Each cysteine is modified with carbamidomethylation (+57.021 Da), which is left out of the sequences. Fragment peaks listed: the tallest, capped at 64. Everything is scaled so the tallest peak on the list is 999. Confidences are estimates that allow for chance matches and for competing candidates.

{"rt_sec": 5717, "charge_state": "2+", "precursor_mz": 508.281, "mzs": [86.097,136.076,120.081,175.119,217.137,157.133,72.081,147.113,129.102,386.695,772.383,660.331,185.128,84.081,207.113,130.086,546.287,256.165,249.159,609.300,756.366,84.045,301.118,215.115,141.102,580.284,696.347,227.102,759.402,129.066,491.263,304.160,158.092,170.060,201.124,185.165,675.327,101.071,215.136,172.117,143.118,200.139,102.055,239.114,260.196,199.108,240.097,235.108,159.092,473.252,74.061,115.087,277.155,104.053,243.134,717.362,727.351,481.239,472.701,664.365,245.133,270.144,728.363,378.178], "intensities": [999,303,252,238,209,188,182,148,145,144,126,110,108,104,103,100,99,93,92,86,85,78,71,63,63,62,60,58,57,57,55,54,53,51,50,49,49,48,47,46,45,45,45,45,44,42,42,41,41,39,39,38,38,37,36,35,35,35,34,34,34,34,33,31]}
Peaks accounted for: 147.113: y1 +K | 260.196: y2 +I | 664.365: y5 +EQF | 239.114: b2 +HT | 481.239: b4 +LE | 609.300: b5 +Q | 756.366: b6 +F | 129.102: y1-H2O | 130.086: y1-NH3 | 74.061: Imm-T | 84.045: Imm-E-H2O | 84.081: Imm-K-NH3 | 86.097: Imm-L/I | 101.071: Imm-Q | 102.055: Imm-E | 120.081: Imm-F
Match: HTLEQFIK
Assignment confidence: confident, 99%
Modified residues: none | Elemental formula: C47H74N12O13 | Matched intensity: 39% | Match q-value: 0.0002 | Source protein: NB-ARC domain-containing protein (NIES30_12145, A0A1U7J501) | Residues: 91-98 | Neutral mass: 1014.547 Da

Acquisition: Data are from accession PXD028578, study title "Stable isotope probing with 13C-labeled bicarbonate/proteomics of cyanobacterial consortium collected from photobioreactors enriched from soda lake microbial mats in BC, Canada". Sampled organism(s): Phormidium sp. OSCR. Sample conditions: material: cell pellet; treatment: 13C-bicarbonate (2% 13C); setting: stirred photobioreactor, 16:8 h light:dark. Peptides were produced with trypsin as the protease. Mass spectrometer: Q Exactive. Fragmentation method: HCD.